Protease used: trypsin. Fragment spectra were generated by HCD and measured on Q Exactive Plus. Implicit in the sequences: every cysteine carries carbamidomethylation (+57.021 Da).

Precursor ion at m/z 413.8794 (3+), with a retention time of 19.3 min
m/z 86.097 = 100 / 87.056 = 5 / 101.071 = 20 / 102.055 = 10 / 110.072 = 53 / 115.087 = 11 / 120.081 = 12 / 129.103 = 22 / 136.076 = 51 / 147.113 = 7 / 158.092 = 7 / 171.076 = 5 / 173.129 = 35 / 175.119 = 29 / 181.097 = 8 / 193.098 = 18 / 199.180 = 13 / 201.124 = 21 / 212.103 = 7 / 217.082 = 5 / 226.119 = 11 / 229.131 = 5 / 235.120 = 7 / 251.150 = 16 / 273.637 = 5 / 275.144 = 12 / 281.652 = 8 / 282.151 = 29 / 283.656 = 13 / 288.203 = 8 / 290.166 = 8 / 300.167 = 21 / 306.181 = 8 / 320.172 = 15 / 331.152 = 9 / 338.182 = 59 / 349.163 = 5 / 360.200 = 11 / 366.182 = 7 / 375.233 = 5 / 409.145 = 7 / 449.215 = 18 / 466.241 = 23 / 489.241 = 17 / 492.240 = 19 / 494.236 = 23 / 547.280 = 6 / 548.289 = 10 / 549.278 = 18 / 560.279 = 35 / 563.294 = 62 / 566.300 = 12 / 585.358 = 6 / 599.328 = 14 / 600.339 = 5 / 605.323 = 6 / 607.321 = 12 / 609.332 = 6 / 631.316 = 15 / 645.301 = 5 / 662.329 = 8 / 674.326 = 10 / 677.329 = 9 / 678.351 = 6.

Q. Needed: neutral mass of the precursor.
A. The expression (m/z − 1.00728) × 3 evaluates to 1238.616 Da.

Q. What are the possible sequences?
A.
- SIHPNQPQYR (prob. 0.99)

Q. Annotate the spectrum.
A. 175.119 y1 | 466.241 y3 | 563.294 y4 | 282.151 y4²⁺ | 201.124 b2 | 338.182 b3 | 549.278 b5 | 275.144 b5²⁺ | 158.092 y1-NH3 | 449.215 y3-NH3 | 273.637 y4-NH3²⁺ | 674.326 y5-NH3 | 320.172 b3-H2O | 173.129 a2 | 212.103 internal-PN | 226.119 internal-QP | 235.120 internal-HP | 251.150 internal-IH | 349.163 internal-HPN | 86.097 L/I immonium | 87.056 N immonium | 101.071 Q immonium | 110.072 H immonium | 136.076 Y immonium

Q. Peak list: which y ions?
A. y1, y3 and y4.